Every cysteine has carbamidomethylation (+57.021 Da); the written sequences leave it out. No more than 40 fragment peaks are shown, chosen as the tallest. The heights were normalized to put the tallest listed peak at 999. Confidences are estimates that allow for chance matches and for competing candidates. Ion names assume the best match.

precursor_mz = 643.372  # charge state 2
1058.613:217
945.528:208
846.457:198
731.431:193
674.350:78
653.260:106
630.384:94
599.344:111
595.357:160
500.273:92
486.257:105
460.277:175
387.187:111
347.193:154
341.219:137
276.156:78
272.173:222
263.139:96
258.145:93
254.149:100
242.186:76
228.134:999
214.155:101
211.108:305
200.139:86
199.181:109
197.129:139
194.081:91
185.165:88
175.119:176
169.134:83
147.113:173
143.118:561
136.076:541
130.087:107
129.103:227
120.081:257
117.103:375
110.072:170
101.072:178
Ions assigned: 101.072 Imm-Q, 129.103 y1-H2O, 130.087 y1-NH3, 147.113 y1, 200.139 a2, 211.108 b2-NH3, 228.134 b2, 258.145 y2-H2O, 276.156 y2, 341.219 b3, 347.193 y3, 387.187 internal DTGL, 460.277 y4, 630.384 y6, 731.431 y7, 846.457 y8, 945.528 y9, 1058.613 y10
Matches:
  VQIVDTGLLAEK (confidence 99%)
Monoisotopic mass: 1284.7289 Da; Precursor neutral mass: 1284.729 Da

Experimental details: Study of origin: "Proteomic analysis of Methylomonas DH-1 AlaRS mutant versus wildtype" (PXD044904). The analysed material came from Methylomonas sp. The study asks why a single-point mutation (L219M) in alanyl-tRNA synthetase raises lactate tolerance in the methanotroph Methylomonas sp. DH-1. Whole-cell proteomes of strains carrying wild-type AlaRS or AlaRS L219M were compared under normal growth and lactate stress. The sample: strain: DH-1; material: cells; medium: nitrate mineral salts medium with 20% methane. Digestion protease: trypsin. Spectra were recorded on Q Exactive Plus using HCD fragmentation.